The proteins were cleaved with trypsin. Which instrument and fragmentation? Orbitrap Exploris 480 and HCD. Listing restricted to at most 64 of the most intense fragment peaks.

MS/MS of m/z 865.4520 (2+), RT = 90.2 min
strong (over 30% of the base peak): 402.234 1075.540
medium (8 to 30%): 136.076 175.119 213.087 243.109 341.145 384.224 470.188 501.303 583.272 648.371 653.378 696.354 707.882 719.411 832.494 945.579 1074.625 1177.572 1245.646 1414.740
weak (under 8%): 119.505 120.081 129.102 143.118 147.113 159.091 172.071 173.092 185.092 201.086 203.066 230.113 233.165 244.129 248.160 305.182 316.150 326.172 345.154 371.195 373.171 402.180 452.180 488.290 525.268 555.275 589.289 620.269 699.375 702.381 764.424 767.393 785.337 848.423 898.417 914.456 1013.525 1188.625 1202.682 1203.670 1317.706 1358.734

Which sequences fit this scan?
SDLPDQEILAFVPGTK (confidence 0.99)

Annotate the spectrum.
120.081  imm F
129.102  y1-H2O
147.113  y1
185.092  internal PD-CO
203.066  b2
213.087  internal PD
248.160  y2
305.182  y3
316.150  b3
326.172  internal DLP
341.145  internal PDQ
371.195  internal QEI
384.224  y4-H2O
402.234  y4
470.188  internal PDQE
501.303  y5
583.272  internal PDQEI
648.371  y6
696.354  internal PDQEIL
699.375  y13-NH3^2+
702.381  y7-NH3
707.882  y13^2+
719.411  y7
764.424  y14^2+
785.337  b7
832.494  y8
898.417  b8
945.579  y9
1074.625  y10
1202.682  y11
1317.706  y12

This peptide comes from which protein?
Phosphate ABC transporter substrate-binding protein, PhoT family (Pden_4330, A1BA50), residues 158 to 173.